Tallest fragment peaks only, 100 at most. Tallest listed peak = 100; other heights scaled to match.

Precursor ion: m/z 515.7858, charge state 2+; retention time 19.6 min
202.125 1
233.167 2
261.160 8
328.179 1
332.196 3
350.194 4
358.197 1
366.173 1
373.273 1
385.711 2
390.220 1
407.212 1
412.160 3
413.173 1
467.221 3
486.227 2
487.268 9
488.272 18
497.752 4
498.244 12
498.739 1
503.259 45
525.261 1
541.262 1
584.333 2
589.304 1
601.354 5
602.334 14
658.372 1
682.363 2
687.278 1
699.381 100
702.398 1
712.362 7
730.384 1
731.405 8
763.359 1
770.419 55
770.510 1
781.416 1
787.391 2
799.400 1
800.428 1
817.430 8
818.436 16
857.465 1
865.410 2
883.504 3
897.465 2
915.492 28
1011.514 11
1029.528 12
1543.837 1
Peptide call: IFANRPELA - likely
Precursor neutral mass: 1029.557 Da
Explained peaks: 233.167 = a_2; 261.160 = b_2; 332.196 = b_3; 350.194 = b_6(2+); 385.711 = y_7(2+); 584.333 = b_5-H2O; 602.334 = b_5; 682.363 = b_6-NH3; 699.381 = b_6; 770.419 = y_7

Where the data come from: The sample was prepared from Phytophthora nicotianae. Cleaved with trypsin. Acquired on timsTOF Pro.